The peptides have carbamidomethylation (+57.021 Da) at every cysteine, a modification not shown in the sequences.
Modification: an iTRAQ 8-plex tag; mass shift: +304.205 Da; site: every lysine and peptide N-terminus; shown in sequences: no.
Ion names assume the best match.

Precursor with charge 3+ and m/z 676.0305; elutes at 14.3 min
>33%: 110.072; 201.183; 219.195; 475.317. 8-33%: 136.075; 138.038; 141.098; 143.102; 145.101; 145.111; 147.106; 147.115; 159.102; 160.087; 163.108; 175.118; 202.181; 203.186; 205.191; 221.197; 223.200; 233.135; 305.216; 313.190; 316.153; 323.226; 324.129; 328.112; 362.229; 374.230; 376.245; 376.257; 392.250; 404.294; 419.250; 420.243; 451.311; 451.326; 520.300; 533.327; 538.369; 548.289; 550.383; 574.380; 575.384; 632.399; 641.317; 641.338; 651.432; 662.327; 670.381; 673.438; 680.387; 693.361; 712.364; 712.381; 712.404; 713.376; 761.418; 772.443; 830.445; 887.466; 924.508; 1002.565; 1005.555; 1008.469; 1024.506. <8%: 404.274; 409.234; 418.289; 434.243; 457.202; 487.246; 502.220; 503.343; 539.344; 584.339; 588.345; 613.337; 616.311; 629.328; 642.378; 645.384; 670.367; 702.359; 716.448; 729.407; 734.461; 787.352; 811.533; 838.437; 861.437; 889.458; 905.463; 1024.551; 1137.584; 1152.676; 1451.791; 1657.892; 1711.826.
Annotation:
- 175.118: y1 +R
- 772.443: y6
- 887.466: y7 +D
- 1024.506: y8 +H
- 1137.584: y9 +L
- 419.250: b1 +N
- 548.289: b2 +E
- 662.327: b3 +N
- 761.418: b4 +V
- 889.458: b5 +Q
- 1002.565: b6 +L
- 861.437: b12-NH3^2+
- 520.300: a2
- 110.072: immonium H
Peptide matches:
1) NENVQLHDQLNELR, very strong
Molecular formula: C78[13C]7H140N27[15N]O29 | Calculated monoisotopic mass: 2025.0546 Da | Error: +7.4 ppm | Share of listed intensity explained: 17% | Bonds covered: 9 of 13 | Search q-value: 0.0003

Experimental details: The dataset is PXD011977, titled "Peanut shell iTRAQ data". organism=Arachis hypogaea. Recorded for this sample: run type: fraction series; material: shell; extract: high-pH reversed-phase peptide fraction; itraq channels: mixed treatment conditions. The peptides result from digestion with trypsin. MS used: TripleTOF 5600.